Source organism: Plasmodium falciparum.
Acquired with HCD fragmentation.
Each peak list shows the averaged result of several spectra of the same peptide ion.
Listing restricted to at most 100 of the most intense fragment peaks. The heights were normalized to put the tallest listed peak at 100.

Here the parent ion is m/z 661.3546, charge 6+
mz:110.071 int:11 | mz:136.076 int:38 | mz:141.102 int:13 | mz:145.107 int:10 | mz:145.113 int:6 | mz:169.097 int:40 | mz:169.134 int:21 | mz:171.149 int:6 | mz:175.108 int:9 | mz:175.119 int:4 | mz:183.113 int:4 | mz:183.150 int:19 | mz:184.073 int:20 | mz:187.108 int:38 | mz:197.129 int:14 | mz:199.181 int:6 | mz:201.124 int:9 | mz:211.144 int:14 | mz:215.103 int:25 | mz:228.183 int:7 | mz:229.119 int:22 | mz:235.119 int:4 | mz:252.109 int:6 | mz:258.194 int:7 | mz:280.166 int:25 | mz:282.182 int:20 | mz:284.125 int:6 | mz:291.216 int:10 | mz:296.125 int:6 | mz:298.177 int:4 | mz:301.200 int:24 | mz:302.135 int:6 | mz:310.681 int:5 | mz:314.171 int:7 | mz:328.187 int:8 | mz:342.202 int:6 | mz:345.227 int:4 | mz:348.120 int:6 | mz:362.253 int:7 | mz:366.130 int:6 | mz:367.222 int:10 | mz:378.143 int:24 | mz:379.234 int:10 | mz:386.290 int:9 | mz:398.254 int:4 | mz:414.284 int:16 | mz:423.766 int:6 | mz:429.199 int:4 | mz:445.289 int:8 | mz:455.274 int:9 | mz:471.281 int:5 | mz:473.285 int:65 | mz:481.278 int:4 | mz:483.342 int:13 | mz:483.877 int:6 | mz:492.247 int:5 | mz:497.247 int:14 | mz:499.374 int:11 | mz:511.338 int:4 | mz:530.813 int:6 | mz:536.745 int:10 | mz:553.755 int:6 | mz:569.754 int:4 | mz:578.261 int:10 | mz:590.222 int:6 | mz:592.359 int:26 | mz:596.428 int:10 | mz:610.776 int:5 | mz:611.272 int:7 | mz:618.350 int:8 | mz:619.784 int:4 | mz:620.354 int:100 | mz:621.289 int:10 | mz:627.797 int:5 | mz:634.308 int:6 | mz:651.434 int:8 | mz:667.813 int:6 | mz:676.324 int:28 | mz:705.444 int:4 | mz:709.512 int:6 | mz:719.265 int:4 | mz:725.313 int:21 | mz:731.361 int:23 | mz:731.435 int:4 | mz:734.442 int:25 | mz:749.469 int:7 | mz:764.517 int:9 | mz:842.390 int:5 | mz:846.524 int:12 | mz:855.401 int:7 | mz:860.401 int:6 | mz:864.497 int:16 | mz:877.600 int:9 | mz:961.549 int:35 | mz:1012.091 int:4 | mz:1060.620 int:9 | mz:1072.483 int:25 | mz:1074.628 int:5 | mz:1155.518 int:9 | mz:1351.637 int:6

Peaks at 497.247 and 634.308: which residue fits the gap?
The gap equals 137.061 and corresponds to histidine (H), which has a residue mass of 137.059.

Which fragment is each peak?
497.25 y4+; 634.31 y5+ +H; 731.36 y6+ +P; 860.40 y7+ +E; 1072.48 y9+ +PD; 536.75 y9++; 725.31 y12++ +PVT[+79.9663]; 483.88 y12+++; 258.19 b1+ +[+144.1021]-I; 345.23 b2+ +S; 473.29 b3+ +Q; 620.35 b4+ +F; 846.52 b6+ +LI; 961.55 b7+ +D; 1060.62 b8+ +V; 1012.09 b15++; 229.12 y2-NH3+; 842.39 y7-H2O+; 1155.52 y10-H3PO4+; 578.26 y10-H3PO4++; 627.80 y11-H3PO4++; 1351.64 y12-H3PO4+; 676.32 y12-H3PO4++; 455.27 b3-H2O+; 445.29 a3+; 592.36 a4+; 282.18 IPA internal; 284.13 VDS-H2O internal; 302.14 VDS internal; 314.17 DVV internal; 328.19 IDV internal; 342.20 LID internal; 348.12 DSY-H2O internal; 366.13 DSY internal; 378.14 PVT[+79.9663] internal; 379.23 PIPA internal; 429.20 DVVD internal; 483.34 IK[+144.1021]P internal; 499.37 IIK[+144.1021] internal; 590.22 PVT[+79.9663]PD internal; 596.43 IIK[+144.1021]P internal; 719.27 PVT[+79.9663]PDE internal; 110.07 imm. H; 136.08 imm. Y; 145.11 tag ion

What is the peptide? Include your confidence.
[+144.1021]-ISQFLIDVVDSYIIK[+144.1021]PIPALPVT[+79.9663]PDEPHHNNI (99%)

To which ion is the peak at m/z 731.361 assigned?
mz=731.361; ion=y6+; description=the last 6 residues (PHHNNI), charge 1+